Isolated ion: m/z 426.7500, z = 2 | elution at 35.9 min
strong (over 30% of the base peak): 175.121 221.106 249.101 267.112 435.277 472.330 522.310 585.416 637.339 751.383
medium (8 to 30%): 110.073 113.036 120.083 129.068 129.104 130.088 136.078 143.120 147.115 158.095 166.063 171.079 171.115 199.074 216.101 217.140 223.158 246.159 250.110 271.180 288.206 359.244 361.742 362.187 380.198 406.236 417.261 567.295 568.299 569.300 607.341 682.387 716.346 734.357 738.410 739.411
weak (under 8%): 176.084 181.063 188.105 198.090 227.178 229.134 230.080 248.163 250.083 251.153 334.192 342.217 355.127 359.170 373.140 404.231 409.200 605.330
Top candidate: LGIYSATK [0.90]
Modified residues: none
Formula: C39H65N9O12
Monoisotopic mass: 851.4753 Da
Matched intensity: 12%
Bonds covered: 6 of 7
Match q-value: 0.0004
Observed mass: 851.485 Da
Labelled peaks: 129.104 y1-H2O; 130.088 y1-NH3; 136.078 imm(Y); 143.120 a2; 147.115 y1; 171.115 b2; 248.163 y2; 406.236 y4; 569.300 y5; 605.330 b6; 682.387 y6; 739.411 y7

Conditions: Sample details: material: bacterial cells; medium: meat simulation medium; time: exponential growth phase. Peptides were generated by digestion with trypsin. MS2 spectra: HCD, acquired on Q Exactive HF-X.